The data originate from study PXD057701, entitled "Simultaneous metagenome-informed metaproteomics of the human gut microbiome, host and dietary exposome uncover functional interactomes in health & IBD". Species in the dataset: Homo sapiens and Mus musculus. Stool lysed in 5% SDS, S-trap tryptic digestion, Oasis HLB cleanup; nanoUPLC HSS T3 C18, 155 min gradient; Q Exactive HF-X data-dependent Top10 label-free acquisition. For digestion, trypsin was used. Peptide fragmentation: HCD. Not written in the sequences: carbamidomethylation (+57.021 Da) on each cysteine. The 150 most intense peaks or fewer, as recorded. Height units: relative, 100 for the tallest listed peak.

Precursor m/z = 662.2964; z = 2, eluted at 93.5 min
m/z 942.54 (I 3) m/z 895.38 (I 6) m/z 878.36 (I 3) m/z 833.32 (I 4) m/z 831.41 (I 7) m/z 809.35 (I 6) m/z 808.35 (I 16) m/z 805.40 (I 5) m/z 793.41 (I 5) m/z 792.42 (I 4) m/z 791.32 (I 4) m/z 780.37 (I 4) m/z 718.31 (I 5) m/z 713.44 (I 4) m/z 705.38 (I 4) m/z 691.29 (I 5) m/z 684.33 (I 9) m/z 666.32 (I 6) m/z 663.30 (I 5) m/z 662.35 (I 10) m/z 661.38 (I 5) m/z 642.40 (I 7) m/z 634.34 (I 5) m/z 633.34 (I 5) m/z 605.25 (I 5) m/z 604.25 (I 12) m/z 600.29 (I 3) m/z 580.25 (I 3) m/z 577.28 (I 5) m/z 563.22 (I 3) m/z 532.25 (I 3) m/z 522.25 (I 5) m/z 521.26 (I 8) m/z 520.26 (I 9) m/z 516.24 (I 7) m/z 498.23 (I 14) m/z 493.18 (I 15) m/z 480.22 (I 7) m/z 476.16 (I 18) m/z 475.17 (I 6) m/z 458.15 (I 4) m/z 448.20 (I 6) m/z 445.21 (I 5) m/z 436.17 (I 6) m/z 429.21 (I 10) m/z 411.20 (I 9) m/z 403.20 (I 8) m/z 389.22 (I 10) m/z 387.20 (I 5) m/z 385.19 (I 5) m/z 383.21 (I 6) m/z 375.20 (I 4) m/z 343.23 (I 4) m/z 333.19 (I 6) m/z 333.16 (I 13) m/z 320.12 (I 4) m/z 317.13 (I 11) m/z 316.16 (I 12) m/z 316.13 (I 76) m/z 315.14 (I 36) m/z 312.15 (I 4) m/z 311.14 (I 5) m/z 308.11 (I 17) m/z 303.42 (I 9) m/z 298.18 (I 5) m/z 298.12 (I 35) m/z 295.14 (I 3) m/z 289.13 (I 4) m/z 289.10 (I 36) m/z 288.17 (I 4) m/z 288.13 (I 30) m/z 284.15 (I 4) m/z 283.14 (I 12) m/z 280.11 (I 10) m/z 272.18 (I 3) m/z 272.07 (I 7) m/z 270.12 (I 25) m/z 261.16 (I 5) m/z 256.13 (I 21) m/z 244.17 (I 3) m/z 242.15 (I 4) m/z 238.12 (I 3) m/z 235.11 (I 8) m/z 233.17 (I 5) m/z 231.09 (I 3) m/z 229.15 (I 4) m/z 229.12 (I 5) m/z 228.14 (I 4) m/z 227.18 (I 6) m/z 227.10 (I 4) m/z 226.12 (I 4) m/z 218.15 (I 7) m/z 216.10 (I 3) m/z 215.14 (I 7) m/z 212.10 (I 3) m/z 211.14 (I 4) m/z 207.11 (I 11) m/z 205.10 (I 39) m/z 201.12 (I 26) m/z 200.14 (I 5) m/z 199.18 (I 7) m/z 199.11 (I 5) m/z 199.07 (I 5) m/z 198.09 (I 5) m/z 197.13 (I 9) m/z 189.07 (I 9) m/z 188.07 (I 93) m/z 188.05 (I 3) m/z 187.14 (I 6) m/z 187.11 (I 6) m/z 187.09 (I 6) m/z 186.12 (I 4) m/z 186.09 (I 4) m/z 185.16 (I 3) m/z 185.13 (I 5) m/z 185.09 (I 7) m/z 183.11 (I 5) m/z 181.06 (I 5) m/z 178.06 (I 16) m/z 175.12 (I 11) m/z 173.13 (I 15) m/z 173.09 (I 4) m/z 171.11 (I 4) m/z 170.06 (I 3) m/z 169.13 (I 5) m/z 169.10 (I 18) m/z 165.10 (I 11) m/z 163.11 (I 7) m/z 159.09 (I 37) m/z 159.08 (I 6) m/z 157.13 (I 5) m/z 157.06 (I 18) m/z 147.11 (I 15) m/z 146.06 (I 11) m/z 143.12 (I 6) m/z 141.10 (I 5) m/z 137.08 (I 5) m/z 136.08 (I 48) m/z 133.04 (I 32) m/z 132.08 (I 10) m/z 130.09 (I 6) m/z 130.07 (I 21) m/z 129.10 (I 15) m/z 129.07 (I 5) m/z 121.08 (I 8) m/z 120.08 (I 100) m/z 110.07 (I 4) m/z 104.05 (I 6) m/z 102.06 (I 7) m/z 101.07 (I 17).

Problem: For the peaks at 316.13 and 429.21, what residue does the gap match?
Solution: Observed 113.08, residue mass 113.08, matched to leucine or isoleucine (L/I).

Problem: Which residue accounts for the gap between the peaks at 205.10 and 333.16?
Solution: The match is glutamine (Q): gap 128.06, residue mass 128.06.

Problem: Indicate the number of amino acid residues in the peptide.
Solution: Residue count: 10.

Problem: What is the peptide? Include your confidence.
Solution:
#1 EWISPAFCQW - firm, 99%

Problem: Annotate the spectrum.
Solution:
- 205.10: y1 +W
- 333.16: y2 +Q
- 493.18: y3 +C
- 808.35: y6 +PAF
- 895.38: y7 +S
- 316.13: b2 +EW
- 429.21: b3 +I
- 516.24: b4 +S
- 684.33: b6 +PA
- 831.41: b7 +F
- 187.09: y1-H2O
- 315.14: y2-H2O
- 475.17: y3-H2O
- 476.16: y3-NH3
- 791.32: y6-NH3
- 878.36: y7-NH3
- 298.12: b2-H2O
- 411.20: b3-H2O
- 498.23: b4-H2O
- 666.32: b6-H2O
- 102.06: a1
- 288.13: a2
- 238.12: SPA-H2O internal
- 256.13: SPA internal
- 298.18: ISP internal
- 316.16: PAF internal
- 387.20: WIS internal
- 403.20: SPAF internal
- 436.17: FCQ internal
- 604.25: PAFCQ internal
- 101.07: Q immonium
- 120.08: F immonium
- 133.04: C(cam) immonium
- 159.09: W immonium
- 121.08: F immonium iso1
- 317.13: b2 iso1
- 809.35: y6 iso1